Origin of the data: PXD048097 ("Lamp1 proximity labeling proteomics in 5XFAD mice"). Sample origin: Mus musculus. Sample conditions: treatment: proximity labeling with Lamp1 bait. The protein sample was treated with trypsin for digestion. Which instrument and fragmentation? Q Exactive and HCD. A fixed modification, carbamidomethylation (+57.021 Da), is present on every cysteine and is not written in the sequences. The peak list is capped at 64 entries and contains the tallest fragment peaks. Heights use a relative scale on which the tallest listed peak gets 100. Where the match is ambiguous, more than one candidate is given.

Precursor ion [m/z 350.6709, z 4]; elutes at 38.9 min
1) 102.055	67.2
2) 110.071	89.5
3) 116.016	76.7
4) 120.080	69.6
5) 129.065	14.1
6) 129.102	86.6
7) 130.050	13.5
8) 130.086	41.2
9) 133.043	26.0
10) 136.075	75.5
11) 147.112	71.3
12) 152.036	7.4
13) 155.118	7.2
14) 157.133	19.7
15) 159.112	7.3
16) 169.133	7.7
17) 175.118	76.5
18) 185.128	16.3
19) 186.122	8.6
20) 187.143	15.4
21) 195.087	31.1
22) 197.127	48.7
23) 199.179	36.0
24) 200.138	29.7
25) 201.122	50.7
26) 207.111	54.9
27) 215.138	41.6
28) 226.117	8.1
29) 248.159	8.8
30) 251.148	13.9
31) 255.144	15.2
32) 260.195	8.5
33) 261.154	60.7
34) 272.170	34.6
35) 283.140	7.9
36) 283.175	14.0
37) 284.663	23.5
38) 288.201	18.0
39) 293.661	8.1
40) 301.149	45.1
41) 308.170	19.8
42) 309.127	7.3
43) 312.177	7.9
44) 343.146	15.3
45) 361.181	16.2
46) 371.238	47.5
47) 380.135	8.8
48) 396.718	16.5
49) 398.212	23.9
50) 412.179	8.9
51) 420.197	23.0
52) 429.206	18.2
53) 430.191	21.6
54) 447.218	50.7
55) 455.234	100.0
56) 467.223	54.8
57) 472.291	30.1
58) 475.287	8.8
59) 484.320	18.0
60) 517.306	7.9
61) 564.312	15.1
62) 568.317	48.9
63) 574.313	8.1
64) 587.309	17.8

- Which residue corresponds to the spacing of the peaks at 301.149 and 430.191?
  The gap is 129.042, which matches glutamate (E), residue mass 129.043.

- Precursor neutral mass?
  Result 1398.654 Da; calc: (m/z − 1.00728) × 4.

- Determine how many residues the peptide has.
  The peptide is 12 residues long.

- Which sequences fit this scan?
  KGDECELLGHNK
Match confidence: 0.99
Alternative assignments: none

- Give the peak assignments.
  {"y1": 147.11, "y2": 261.15, "y3": 398.21, "y4": 455.23, "y5": 568.32, "y5²⁺": 284.66, "b2": 186.12, "b3": 301.15, "b4": 430.19, "y1-H2O": 129.10, "y1-NH3": 130.09, "y7-H2O²⁺": 396.72, "b3-H2O": 283.14, "b4-H2O": 412.18, "precursor³⁺": 467.22, "internal-LGH": 308.17, "internal-GHN": 309.13, "immonium E": 102.06, "immonium H": 110.07, "immonium C(cam)": 133.04}

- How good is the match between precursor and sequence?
  Calc. m/z 350.6713, error -1.2 ppm.